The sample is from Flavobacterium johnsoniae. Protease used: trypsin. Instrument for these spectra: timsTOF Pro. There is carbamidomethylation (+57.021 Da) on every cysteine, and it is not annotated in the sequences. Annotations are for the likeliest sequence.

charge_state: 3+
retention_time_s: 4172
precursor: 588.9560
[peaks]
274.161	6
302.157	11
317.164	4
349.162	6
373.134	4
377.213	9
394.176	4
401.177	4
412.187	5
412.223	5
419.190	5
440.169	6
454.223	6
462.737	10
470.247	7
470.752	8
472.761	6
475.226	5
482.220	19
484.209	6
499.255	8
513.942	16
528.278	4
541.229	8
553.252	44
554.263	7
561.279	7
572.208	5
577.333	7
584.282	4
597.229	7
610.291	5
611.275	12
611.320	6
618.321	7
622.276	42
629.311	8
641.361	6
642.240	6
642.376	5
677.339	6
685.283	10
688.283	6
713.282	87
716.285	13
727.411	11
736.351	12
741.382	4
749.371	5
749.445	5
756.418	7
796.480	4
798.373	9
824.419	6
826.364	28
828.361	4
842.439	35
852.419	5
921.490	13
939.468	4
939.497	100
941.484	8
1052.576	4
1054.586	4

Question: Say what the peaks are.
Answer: 454.22 [a4], 470.25 [y8²⁺], 470.75 [y8²⁺ iso1], 482.22 [b4], 528.28 [y4], 553.25 [b5], 610.29 [b11-H2O²⁺], 641.36 [y5], 685.28 [a6], 713.28 [b6], 798.37 [a7], 824.42 [y7-H2O], 826.36 [b7], 842.44 [y7], 939.50 [y8], 1052.58 [y9]

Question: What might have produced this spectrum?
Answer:
1. HICAACIPSNISFFK (confidence 99%)